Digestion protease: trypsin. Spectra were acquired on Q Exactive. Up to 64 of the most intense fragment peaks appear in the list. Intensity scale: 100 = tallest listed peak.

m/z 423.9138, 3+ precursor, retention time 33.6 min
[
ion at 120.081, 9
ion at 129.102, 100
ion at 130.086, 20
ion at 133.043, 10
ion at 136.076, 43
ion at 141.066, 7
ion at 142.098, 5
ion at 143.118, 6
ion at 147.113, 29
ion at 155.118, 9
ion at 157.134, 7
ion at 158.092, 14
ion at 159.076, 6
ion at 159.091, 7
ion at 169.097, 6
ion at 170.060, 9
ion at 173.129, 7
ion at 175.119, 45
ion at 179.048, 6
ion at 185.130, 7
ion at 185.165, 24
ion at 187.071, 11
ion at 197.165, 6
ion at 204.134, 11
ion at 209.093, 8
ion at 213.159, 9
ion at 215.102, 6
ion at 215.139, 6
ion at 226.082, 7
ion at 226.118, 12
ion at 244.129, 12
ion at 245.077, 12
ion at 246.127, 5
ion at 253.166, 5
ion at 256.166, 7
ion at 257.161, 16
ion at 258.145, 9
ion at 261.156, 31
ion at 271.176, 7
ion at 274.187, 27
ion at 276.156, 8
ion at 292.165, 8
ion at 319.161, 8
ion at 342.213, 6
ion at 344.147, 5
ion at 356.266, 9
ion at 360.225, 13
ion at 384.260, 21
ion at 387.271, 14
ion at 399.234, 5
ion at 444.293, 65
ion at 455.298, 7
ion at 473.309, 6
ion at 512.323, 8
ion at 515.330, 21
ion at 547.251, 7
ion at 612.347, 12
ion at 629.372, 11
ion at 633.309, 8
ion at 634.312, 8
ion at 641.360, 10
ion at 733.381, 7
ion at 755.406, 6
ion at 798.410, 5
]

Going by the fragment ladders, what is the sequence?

Precursor: m/z 423.9138; charge: 3+; neutral mass: 1268.720 Da.

The y ions, taken from the C-terminus, build up from water plus a proton (19.018):
y1 175.119: +156.101 = R
y2 274.187: +99.068 = V
y3 387.271: +113.084 = L/I
y4 444.293: +57.022 = G
y5 515.330: +71.037 = A
y6 629.372: +114.042 = N
What is left from the last y ion to MH+: 640.35 = an unread stretch

b ladder, read from the N-terminal end, beginning with a proton (1.007):
b? 271.176: +270.169 = an unread stretch
b? 384.260: +113.084 = L/I
b? 455.298: +71.038 = A
b? 512.323: +57.025 = G
b? 641.360: +129.037 = E
b? 755.406: +114.046 = N

From these steps alone: <gap 270.169>LAGENAGLVR. I and L are not distinguished.

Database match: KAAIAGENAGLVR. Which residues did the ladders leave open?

270.169 = KAA (calculated 270.169)
Whole peptide: calculated 1268.720 Da, measured 1268.720.

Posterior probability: 0.99
Explained peaks: 158.09 is y1-NH3, 175.12 is y1, 253.17 is b3-H2O, 256.17 is internal AAI, 257.16 is y2-NH3, 271.18 is b3, 274.19 is y2, 356.27 is a4, 384.26 is b4, 387.27 is y3, 444.29 is y4, 455.30 is b5, 512.32 is b6, 515.33 is y5, 612.35 is y6-NH3, 629.37 is y6, 641.36 is b7, 755.41 is b8, 798.41 is y8-NH3